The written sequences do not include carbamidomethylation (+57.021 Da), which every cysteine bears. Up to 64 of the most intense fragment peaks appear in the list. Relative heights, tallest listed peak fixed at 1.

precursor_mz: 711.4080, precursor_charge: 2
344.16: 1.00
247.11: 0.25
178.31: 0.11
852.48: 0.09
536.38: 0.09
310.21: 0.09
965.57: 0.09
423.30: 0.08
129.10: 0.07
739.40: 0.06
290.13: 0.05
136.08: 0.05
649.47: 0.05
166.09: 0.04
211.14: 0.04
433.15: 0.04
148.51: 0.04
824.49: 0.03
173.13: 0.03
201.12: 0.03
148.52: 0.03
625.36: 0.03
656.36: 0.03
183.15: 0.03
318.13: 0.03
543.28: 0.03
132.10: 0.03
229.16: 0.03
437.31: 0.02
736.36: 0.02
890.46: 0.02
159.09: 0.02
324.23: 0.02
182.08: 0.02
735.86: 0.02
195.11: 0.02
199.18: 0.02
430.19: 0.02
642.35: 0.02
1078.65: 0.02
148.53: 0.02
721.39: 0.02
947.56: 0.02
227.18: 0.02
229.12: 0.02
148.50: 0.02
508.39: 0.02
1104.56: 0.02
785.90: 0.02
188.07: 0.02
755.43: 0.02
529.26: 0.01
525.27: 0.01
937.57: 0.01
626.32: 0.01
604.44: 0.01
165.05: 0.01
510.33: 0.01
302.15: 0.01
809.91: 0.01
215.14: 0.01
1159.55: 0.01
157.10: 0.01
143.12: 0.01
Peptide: LLPIVISDGGIPPM (prob. 99%)
Formula: C66H112N14O18S; Calculated monoisotopic mass: 1420.8000 Da; Explained intensity: 63%; Backbone bonds with an ion: 8 of 13; Protein: Cadherin-11 (CDH11, P55287); Residues: 569-582; Organism: Homo sapiens
What each peak is:
344.16: 1.00 = y3
247.11: 0.25 = y2
178.31: 0.11 = unassigned
852.48: 0.09 = unassigned
536.38: 0.09 = b5
310.21: 0.09 = internal PIV
965.57: 0.09 = b10
423.30: 0.08 = internal LPIV
129.10: 0.07 = unassigned
739.40: 0.06 = unassigned
290.13: 0.05 = unassigned
136.08: 0.05 = unassigned
649.47: 0.05 = b6
166.09: 0.04 = unassigned
211.14: 0.04 = internal LP
433.15: 0.04 = unassigned
148.51: 0.04 = unassigned
824.49: 0.03 = unassigned
173.13: 0.03 = internal IS-CO
201.12: 0.03 = internal IS
148.52: 0.03 = unassigned
625.36: 0.03 = internal PIVISD
656.36: 0.03 = unassigned
183.15: 0.03 = internal LP-CO
318.13: 0.03 = unassigned
543.28: 0.03 = unassigned
132.10: 0.03 = unassigned
229.16: 0.03 = unassigned
437.31: 0.02 = b4
736.36: 0.02 = unassigned
890.46: 0.02 = unassigned
159.09: 0.02 = unassigned
324.23: 0.02 = b3
182.08: 0.02 = unassigned
735.86: 0.02 = unassigned
195.11: 0.02 = internal PP
199.18: 0.02 = a2
430.19: 0.02 = unassigned
642.35: 0.02 = unassigned
1078.65: 0.02 = b11
148.53: 0.02 = unassigned
721.39: 0.02 = unassigned
947.56: 0.02 = b10-H2O
227.18: 0.02 = b2
229.12: 0.02 = unassigned
148.50: 0.02 = unassigned
508.39: 0.02 = a5
1104.56: 0.02 = unassigned
785.90: 0.02 = unassigned
188.07: 0.02 = unassigned
755.43: 0.02 = unassigned
529.26: 0.01 = unassigned
525.27: 0.01 = unassigned
937.57: 0.01 = a10
626.32: 0.01 = unassigned
604.44: 0.01 = unassigned
165.05: 0.01 = unassigned
510.33: 0.01 = internal PIVIS
302.15: 0.01 = unassigned
809.91: 0.01 = unassigned
215.14: 0.01 = unassigned
1159.55: 0.01 = unassigned
157.10: 0.01 = unassigned
143.12: 0.01 = unassigned

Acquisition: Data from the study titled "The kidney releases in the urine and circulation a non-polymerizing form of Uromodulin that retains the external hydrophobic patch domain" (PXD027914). Taxon: Homo sapiens. Conditions of this sample: method: Orbitrap Fusion Lumos, chymotrypsin digest, EThcD. Proteins were subjected to digestion with chymotrypsin. The method of fragmentation was HCD.